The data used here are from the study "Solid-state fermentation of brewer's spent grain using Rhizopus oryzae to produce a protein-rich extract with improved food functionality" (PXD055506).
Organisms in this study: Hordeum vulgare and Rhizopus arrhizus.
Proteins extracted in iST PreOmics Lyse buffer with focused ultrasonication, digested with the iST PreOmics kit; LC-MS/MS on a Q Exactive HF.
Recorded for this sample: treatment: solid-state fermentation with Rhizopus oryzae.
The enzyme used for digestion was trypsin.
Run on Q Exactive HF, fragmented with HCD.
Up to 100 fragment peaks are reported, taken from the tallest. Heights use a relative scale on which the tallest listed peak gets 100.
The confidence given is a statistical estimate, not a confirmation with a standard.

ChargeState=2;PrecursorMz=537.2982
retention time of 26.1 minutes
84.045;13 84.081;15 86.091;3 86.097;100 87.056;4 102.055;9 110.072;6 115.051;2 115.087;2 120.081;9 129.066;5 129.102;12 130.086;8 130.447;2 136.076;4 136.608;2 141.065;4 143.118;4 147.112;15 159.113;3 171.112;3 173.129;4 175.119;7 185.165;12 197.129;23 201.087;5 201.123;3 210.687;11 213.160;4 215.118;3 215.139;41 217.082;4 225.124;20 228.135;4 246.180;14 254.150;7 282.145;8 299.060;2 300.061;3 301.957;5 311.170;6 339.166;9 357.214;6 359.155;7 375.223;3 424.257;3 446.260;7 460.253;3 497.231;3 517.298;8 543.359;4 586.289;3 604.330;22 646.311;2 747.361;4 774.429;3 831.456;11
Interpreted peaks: 84.045 = imm(E-H2O), 84.081 = imm(K-NH3), 86.097 = imm(L/I), 87.056 = internal GG-CO, 102.055 = a1+, 115.051 = internal GG, 129.102 = y1-H2O+, 130.086 = y1-NH3+, 143.118 = internal LG-CO, 147.112 = y1+, 171.112 = internal LG, 173.129 = internal LS-CO, 201.087 = internal AE, 201.123 = internal LS, 215.139 = a2+, 225.124 = b2-H2O+, 228.135 = internal LGG, 246.180 = y2+, 282.145 = b3-H2O+, 339.166 = b4-H2O+, 357.214 = y3-H2O+, 359.155 = internal SAAE, 375.223 = y3+, 446.260 = y4+, 517.298 = y5+, 604.330 = y6+, 774.429 = y8+, 831.456 = y9+
ID: ELGGLSAAEVK (99%)
Modifications: none; Formula: C46H80N12O17; Theoretical neutral mass: 1072.5764 Da; Error: +5.0 ppm; Bond coverage: 8 of 10; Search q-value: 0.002; Observed mass: 1072.582 Da